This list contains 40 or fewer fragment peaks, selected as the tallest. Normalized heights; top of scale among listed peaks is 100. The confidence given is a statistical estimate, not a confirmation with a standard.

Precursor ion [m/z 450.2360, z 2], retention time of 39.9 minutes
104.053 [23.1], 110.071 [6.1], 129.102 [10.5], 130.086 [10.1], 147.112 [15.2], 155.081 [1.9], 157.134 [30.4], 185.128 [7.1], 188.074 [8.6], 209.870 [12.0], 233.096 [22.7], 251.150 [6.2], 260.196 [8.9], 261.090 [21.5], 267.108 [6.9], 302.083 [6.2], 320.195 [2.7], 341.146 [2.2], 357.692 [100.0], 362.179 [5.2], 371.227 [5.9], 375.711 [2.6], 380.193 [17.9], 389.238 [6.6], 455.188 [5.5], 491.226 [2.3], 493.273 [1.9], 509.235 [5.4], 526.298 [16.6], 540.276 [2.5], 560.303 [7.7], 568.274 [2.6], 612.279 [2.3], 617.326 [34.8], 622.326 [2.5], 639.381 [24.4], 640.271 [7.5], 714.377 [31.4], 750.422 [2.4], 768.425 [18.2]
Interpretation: MELHELK 99%
Monoisotopic mass: 898.4582 Da; Matched intensity: 46%; Cleavages seen: 6 of 6; Protein's organism: Liquorilactobacillus hordei
Fragment annotation:
104.053  imm M
110.071  imm H
129.102  y1-H2O+
130.086  y1-NH3+
147.112  y1+
233.096  a2+
260.196  y2+
261.090  b2+
320.195  y5++
362.179  internal ELH-H2O
371.227  y3-H2O+
375.711  y6-H2O++
380.193  internal ELH
389.238  y3+
493.273  internal LHEL
509.235  internal ELHE
526.298  y4+
612.279  a5+
639.381  y5+
640.271  b5+
768.425  y6+

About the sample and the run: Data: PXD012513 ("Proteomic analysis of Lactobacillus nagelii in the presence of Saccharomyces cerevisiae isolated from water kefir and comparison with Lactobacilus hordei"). Conditions of this sample: organism: Liquorilactobacillus hordei; strain: TMW 1.1822; material: whole culture cells; treatment: none (single culture); time: 10 hour; medium: water kefir medium. Proteins were subjected to digestion with trypsin. The measurements used Q Exactive HF as the mass spectrometer and HCD for fragmentation.